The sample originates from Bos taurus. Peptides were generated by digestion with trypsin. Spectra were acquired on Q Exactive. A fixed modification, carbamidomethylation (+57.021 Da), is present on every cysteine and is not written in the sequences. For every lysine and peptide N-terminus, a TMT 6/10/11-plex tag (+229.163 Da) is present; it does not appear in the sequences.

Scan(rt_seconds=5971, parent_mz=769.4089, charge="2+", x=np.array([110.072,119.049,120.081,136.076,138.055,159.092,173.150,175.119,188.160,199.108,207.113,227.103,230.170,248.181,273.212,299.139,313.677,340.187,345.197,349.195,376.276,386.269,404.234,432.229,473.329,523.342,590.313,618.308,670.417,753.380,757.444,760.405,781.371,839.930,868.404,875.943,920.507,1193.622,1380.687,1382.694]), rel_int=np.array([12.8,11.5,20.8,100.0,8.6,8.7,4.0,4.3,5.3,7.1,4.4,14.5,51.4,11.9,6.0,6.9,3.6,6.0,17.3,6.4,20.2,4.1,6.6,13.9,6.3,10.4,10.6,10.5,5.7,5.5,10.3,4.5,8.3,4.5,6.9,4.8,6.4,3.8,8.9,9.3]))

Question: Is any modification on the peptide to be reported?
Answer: None.

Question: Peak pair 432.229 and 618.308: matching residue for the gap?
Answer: The residue matching the gap of 186.079 is tryptophan (W), residue mass 186.079.

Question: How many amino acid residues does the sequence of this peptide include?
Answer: Residue count: 8.

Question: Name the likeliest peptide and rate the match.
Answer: DSWYSFFK
Conf.: 99%
Also possible: none in contention

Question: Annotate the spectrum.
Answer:
120.081  F immonium
136.076  Y immonium
159.092  W immonium
230.170  cleaved tag
345.197  b1
376.276  y1
404.234  a2
432.229  b2
523.342  y2
590.313  a3
618.308  b3
670.417  y3
753.380  a4
757.444  y4
760.405  parent-H2O^2+
781.371  b4
868.404  b5
920.507  y5
1193.622  y7